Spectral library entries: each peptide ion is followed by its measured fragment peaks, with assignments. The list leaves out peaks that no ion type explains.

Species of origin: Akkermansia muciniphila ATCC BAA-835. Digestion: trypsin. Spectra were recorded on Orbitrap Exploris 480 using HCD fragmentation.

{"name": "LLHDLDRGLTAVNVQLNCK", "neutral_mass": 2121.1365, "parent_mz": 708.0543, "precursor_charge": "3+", "mz_array": [101.07, 110.07, 129.10, 199.18, 250.12, 364.17, 364.24, 423.24, 477.25, 603.34, 605.31, 632.66, 670.36, 709.89, 818.42, 822.45, 845.47, 879.97, 917.49, 948.49, 1205.66], "intensity_array": [0.12, 0.38, 0.19, 0.25, 0.19, 0.14, 0.14, 0.93, 0.13, 0.14, 0.10, 0.83, 0.11, 0.18, 0.24, 0.14, 1.00, 0.43, 0.13, 0.37, 0.10], "annotation": ["Imm-Q", "Imm-H", "y1-H2O", "a2", "y2", "y3", "b3", "b7-H2O(2+)", "y4", "b11(2+)", "y5", "y17(3+)", "y18(3+)", "b13(2+)", "y7", "y15(2+)", "b7-H2O", "y16(2+)", "y8", "y17(2+)", "b11"]}
Assignment confidence: 99%